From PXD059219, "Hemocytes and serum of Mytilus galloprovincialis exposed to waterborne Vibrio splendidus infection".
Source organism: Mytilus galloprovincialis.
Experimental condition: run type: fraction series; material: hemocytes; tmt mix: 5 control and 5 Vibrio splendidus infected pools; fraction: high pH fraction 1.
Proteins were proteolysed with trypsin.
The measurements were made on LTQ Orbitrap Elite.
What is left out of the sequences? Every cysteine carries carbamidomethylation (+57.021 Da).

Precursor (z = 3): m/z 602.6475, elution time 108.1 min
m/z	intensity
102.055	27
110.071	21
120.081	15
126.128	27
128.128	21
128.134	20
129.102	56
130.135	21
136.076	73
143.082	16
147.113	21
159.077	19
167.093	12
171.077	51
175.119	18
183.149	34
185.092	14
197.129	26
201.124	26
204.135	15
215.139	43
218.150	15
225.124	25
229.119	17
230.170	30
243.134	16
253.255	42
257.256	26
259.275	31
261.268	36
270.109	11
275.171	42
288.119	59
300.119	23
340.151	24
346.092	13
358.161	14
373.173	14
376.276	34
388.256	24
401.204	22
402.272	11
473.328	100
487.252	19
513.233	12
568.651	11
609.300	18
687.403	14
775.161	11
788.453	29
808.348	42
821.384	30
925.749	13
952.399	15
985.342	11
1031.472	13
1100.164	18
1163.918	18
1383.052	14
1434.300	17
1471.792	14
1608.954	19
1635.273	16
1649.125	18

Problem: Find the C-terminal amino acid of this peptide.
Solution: Lysine (K).

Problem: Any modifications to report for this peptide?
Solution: Nope.

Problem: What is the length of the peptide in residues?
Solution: 17 residues.

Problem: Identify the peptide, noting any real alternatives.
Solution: DKEGTYNPITGELIGAK
How sure: secure

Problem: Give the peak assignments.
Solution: 147.113: y1 +K; 218.150: y2 +A; 275.171: y3 +G; 388.256: y4 +I; 687.403: y7 +GEL; 788.453: y8 +T; 373.173: b3 +DKE; 808.348: b7; 129.102: y1-H2O; 201.124: y2-NH3; 513.233: b5-H2O; 102.055: imm E; 136.076: imm Y

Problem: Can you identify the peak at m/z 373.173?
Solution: The signal at m/z 373.173 corresponds to b3, namely the first 3 residues (DKE), charge 1+.

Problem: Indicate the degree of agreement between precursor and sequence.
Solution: Calculated m/z 602.6475 implies an error of 0.0 ppm.

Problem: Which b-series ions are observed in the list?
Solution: b3 and b7.